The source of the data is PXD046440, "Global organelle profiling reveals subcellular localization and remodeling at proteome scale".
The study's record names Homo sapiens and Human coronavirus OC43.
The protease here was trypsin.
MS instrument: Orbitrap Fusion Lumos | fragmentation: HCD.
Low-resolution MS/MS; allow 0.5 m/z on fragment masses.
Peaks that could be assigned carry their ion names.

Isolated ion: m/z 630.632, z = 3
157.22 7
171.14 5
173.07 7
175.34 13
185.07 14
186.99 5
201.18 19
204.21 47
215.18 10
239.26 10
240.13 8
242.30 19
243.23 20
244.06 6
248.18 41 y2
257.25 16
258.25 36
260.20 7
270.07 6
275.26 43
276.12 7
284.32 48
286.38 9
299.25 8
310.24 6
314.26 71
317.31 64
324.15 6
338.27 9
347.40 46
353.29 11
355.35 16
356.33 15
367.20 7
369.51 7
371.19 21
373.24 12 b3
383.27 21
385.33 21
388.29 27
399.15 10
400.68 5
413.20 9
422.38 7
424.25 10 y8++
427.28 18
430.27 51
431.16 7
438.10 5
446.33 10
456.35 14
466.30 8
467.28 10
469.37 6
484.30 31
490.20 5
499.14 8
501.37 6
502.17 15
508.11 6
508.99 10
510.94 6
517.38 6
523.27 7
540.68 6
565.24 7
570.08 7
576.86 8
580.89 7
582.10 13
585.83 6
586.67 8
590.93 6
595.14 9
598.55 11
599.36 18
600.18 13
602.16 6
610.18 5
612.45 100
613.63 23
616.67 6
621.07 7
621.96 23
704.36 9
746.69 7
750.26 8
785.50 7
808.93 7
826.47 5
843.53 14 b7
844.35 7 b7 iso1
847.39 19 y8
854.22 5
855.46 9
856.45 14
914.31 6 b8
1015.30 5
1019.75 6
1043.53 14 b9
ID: RSELNQDAEPASSQETK 90%
PTMs: none | Monoisotopic mass: 1888.8763 Da | Bonds covered: 5 of 16 | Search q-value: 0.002 | Species: Homo sapiens | Order not fixed by the main ion series: R1-E3, L4-D7, P10-E15, T16-K17